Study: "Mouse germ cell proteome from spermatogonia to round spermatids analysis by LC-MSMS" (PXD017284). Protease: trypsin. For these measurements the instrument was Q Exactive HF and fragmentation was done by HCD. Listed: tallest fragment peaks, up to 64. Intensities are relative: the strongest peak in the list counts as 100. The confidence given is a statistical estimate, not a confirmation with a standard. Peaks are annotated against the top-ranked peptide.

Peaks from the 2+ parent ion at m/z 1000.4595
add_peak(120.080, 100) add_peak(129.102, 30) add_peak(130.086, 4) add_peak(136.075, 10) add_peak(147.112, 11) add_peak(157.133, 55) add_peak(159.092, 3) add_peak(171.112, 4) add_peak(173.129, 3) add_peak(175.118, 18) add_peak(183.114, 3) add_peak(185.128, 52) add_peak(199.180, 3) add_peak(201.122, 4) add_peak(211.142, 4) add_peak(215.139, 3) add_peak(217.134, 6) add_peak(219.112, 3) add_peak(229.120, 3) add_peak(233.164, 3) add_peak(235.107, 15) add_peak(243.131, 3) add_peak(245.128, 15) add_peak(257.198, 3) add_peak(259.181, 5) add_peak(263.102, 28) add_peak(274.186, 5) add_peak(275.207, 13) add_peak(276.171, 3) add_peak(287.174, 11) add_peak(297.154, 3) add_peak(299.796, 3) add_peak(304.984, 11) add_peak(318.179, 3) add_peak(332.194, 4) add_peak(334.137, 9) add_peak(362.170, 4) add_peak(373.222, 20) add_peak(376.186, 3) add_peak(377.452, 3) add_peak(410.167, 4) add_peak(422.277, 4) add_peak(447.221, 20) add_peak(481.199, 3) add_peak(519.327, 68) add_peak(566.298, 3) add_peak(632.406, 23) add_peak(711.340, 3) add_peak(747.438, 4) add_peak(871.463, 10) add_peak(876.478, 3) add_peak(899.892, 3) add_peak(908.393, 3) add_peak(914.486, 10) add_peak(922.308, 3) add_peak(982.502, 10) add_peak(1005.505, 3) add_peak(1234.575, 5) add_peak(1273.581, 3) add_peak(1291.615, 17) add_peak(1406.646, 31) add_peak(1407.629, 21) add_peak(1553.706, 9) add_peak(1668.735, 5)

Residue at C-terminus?
Residue: lysine (K).

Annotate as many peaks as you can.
{"y1": 147.112, "y2": 275.207, "y3": 422.277, "y4": 519.327, "y5": 632.406, "y6": 747.438, "y7": 876.478, "y8": 1005.505, "y10": 1234.575, "y11": 1291.615, "y12": 1406.646, "y13": 1553.706, "y14": 1668.735, "y15^2": 908.393, "b2": 185.128, "b3": 332.194, "b4": 447.221, "y1-18": 129.102, "y1-17": 130.086, "y2-18": 257.198, "y11-18": 1273.581, "y15-17^2": 899.892, "a2": 157.133, "internal LP": 211.142, "internal PF-28": 217.134, "internal FD-28": 235.107, "internal PF": 245.128, "internal FD": 263.102, "internal FK": 276.171, "internal PFK": 373.222, "internal LFD": 376.186, "internal FDF": 410.167, "imm F": 120.080}

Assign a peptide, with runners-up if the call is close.
ALFDFN[Deamidated]GNDEEDLPFKK
Confidence: almost certain

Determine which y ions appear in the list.
y1, y2, y3, y4, y5, y6, y7, y8, y10, y11, y12, y13, y14 and y15.

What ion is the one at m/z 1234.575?
For m/z 1234.575, the assignment is y10: the last 10 residues (NDEEDLPFKK), charge 1+.

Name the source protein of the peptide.
Adapter molecule crk (Crk, Q64010), residues 139 to 155.